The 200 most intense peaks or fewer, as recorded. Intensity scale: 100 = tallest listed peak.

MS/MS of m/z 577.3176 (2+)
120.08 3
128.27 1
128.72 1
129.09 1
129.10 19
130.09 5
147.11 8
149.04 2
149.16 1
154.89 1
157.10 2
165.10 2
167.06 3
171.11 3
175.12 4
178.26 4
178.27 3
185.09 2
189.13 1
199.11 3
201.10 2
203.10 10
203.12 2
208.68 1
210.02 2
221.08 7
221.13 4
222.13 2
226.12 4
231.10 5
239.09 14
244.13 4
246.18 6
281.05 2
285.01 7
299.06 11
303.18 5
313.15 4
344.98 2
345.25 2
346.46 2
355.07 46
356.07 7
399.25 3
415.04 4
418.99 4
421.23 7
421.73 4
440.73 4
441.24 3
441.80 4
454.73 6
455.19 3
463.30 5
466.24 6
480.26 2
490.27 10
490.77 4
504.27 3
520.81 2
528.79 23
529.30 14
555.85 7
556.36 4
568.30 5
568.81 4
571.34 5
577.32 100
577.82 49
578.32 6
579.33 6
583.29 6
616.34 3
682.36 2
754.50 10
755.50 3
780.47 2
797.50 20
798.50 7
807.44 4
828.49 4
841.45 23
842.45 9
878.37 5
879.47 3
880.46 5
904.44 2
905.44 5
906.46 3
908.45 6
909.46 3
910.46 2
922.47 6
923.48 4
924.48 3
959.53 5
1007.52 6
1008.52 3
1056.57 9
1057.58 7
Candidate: PPMEKPEVVK
Confidence: 0.99
Modified residues: none
Matched intensity: 45%
Bond coverage: 8 of 9
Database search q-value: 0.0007
Protein match: Small ribosomal subunit protein uS19 (Rps15, P62843)
Residues: 68-77
Protein's organism: Mus musculus
Peak assignments:
147.11	y1 +K
246.18	y2 +V
345.25	y3 +V
571.34	y5 +PE
828.49	y7 +EK
959.53	y8 +M
480.26	y8++
1056.57	y9 +P
528.79	y9++
455.19	b4
583.29	b5 +K
908.45	b8 +PEV
454.73	b8++
1007.52	b9 +V
504.27	b9++
129.10	y1-H2O
130.09	y1-NH3
880.46	a8
568.81	precursor-NH3++
577.32	precursor++
529.30	y9++ isotope
577.82	precursor++ isotope
578.32	precursor++ 2nd isotope
909.46	b8 isotope
910.46	b8 2nd isotope
1008.52	b9 isotope
1057.58	y9 isotope

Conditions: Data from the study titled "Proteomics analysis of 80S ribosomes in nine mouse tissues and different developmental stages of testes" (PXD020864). The sample under study is from Mus musculus. Sample details: material: kidney; time: adult; extract: 80S ribosome (monosome) proteins. Proteolysis: trypsin. Tandem mass spectra were obtained on Orbitrap Fusion Lumos by means of HCD fragmentation.